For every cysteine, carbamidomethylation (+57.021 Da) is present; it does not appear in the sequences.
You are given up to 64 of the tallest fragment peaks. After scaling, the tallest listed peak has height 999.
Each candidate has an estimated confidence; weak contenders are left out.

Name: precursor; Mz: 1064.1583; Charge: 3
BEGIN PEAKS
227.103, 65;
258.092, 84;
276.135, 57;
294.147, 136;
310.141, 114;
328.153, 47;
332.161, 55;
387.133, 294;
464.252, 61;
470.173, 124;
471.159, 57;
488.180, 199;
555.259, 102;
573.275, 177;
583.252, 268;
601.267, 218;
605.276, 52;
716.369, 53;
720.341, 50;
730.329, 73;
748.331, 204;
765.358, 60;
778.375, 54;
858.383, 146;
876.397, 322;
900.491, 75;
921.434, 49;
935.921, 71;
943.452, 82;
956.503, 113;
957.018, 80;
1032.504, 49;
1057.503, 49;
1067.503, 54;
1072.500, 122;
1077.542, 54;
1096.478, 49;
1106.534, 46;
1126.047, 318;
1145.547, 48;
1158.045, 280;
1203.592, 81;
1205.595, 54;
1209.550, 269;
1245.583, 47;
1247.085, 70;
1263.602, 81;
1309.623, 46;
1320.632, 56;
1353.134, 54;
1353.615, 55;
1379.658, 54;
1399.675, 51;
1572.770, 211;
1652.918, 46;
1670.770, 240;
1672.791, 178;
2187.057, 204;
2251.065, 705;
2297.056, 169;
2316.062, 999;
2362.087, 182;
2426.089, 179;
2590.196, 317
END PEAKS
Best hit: CPETLFQPSFIGM[Oxidation]ESAGIHETTYNGIM[Oxidation]K [good]
Mods: oxidation on M13 and oxidation on M27 | Calculated monoisotopic mass: 3189.4457 Da | Explained intensity: 55% | Backbone bonds with an ion: 13 of 27 | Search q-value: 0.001 | Stretches of unproven order: C1-P2, P8-I11, G12-A16, G17-I18, T21-N24, G25-I26, M27-K28
Peaks accounted for: 2251.065: y(21)-CH4SO, 876.397: b(7), 2590.196: y(23), 387.133: b(3), 1158.045: y(21)(2+), 1209.550: y(10), 583.252: b(5)-H2O, 601.267: b(5), 748.331: b(6), 488.180: b(4), 2426.089: y(22)-NH3, 2297.056: y(21)-H2O, 858.383: b(7)-H2O, 294.147: y(2), 470.173: b(4)-H2O, 1072.500: y(9), 310.141: internal PET-H2O, 258.092: b(2), 943.452: y(8), 730.329: b(6)-H2O, 935.921: y(17)(2+), 227.103: internal PE, 464.252: y(4), 276.135: internal FQ, 1320.632: b(11), 332.161: internal PSF, 1379.658: y(12), 605.276: y(10)(2+), 720.341: a(6), 1057.503: y(19)-NH3(2+), 328.153: internal PET

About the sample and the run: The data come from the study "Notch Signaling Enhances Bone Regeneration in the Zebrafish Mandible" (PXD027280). The sample originates from Danio rerio. The sample: material: regenerating mandible tissue. Proteins were cut into peptides with trypsin. Which instrument? Q Exactive HF. The peak lists were processed by MaxQuant, which moves fragments of known charge to their 1+ m/z.